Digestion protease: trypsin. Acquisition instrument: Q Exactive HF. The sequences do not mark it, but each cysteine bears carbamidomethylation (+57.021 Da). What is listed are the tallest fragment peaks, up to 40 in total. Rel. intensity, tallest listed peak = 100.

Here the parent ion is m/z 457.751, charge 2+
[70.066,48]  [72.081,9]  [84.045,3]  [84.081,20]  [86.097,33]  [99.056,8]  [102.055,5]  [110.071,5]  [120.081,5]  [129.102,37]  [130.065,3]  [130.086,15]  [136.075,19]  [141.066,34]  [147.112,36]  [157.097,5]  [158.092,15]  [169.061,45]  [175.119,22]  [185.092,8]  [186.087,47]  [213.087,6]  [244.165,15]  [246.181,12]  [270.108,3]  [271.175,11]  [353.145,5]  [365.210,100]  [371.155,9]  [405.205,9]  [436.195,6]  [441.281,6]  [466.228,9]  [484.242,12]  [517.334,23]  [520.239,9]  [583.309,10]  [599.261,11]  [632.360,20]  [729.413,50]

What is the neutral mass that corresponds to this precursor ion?
Evaluating 2 × (m/z − 1.00728) gives 913.487 Da.

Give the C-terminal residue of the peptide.
That is lysine (K).

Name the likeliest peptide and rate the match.
ANPDGTIVK (0.99)

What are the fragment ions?
147.112 y1 +K; 246.181 y2 +V; 517.334 y5 +GTI; 632.360 y6 +D; 729.413 y7 +P; 365.210 y7++; 186.087 b2 +AN; 129.102 y1-H2O; 130.086 y1-NH3; 169.061 b2-NH3; 158.092 a2; 185.092 int. PD-CO; 213.087 int. PD; 270.108 int. PDG; 371.155 int. PDGT; 484.242 int. PDGTI; 583.309 int. PDGTIV; 70.066 immonium P; 72.081 immonium V; 84.081 immonium K-NH3; 86.097 immonium L/I

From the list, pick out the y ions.
y1, y2, y5, y6 and y7.

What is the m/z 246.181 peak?
The peak at m/z 246.181 belongs to y2, i.e. the last 2 residues (VK), charge 1+.

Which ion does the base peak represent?
That's y7++ at m/z 365.210, in other words the last 7 residues (PDGTIVK), charge 2+.

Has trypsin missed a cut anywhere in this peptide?
It has none.